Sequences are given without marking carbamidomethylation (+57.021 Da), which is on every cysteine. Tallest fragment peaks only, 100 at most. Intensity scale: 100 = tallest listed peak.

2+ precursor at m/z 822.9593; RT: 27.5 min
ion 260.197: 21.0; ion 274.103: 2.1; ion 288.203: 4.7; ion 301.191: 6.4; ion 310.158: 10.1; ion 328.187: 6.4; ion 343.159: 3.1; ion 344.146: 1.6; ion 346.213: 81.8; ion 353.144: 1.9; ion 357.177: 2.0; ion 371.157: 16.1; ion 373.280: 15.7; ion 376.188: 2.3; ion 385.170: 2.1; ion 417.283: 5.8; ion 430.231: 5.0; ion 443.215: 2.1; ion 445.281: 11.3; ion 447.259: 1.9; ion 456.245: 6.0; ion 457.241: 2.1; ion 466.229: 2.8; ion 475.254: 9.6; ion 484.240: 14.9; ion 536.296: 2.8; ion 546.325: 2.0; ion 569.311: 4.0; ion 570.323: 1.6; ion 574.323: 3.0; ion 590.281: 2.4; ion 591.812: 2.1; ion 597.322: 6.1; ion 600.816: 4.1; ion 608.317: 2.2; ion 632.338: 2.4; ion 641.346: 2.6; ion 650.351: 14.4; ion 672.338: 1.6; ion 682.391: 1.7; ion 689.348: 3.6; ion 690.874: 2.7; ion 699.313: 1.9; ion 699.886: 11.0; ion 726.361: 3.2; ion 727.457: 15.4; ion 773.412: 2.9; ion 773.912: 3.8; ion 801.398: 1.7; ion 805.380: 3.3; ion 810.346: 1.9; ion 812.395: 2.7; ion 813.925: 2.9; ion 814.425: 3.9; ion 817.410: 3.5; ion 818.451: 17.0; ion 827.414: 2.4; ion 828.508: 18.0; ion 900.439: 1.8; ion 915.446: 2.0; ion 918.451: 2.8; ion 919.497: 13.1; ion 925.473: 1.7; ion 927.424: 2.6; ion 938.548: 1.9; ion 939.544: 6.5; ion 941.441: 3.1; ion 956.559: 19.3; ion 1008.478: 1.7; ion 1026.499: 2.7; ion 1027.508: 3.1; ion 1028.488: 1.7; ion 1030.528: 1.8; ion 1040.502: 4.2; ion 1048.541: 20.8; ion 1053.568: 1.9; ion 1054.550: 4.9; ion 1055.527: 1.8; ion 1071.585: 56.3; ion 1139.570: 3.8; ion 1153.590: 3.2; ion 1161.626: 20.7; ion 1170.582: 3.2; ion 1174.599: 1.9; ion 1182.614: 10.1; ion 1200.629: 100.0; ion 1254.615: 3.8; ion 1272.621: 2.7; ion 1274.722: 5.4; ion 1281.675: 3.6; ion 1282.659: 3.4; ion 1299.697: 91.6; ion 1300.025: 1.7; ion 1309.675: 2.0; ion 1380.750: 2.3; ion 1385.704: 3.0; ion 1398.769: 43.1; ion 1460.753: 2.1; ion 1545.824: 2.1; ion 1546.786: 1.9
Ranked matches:
1) VFVVEDQTK[Biotin]ILK (confidence 90%)
Mods: biotinylation on K9 | Elemental formula: C76H125N17O21S | Theoretical neutral mass: 1643.8957 Da | Error: +5.1 ppm | Share of listed intensity explained: 71% | Residues the ladder does not order: L11-K12
Interpreted peaks: 260.197 is y(2), 328.187 is int. VVE, 344.146 is int. VED, 346.213 is b(3), 373.280 is y(3), 417.283 is a(4), 443.215 is int. VVED, 445.281 is b(4), 475.254 is int. FVVE, 536.296 is y(7)++, 546.325 is a(5), 569.311 is int. TK[Biotin]I, 574.323 is b(5), 591.812 is y(8)-H2O++, 600.816 is y(8)++, 641.346 is y(9)-H2O++, 650.351 is y(9)++, 682.391 is int. TK[Biotin]IL, 689.348 is b(6), 690.874 is y(10)-H2O++, 699.313 is int. DQTK[Biotin], 699.886 is y(10)++, 727.457 is y(4), 773.412 is y(11)++, 773.912 is y(11)++ 13C, 817.410 is b(7), 828.508 is y(5), 900.439 is b(8)-H2O, 918.451 is b(8), 938.548 is y(6)-H2O, 956.559 is y(6), 1053.568 is y(7)-H2O, 1054.550 is y(7)-NH3, 1071.585 is y(7), 1182.614 is y(8)-H2O, 1200.629 is y(8), 1254.615 is b(9)-H2O, 1272.621 is b(9), 1281.675 is y(9)-H2O, 1282.659 is y(9)-NH3, 1299.697 is y(9), 1380.750 is y(10)-H2O, 1385.704 is b(10), 1398.769 is y(10), 1545.824 is y(11)

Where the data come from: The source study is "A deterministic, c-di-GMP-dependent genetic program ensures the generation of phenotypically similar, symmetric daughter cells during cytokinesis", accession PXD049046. The material is from Myxococcus xanthus. Cells with biotin 100 µM and cephalexin 35 µg/ml for 4 h; RIPA lysis, streptavidin bead enrichment, on-bead trypsin digest, C18 desalting; nanoLC C18 40 min gradient, Orbitrap Exploris 480, data-dependent acquisition. Experimental condition: material: cells; treatment: biotin 100 µM and cephalexin 35 µg/ml; time: 4 h; medium: 1% CTT liquid medium; extract: streptavidin enrichment of biotinylated proteins, on-bead tryptic digest. Proteolysis: trypsin. Run on Orbitrap Exploris 480, fragmented with HCD.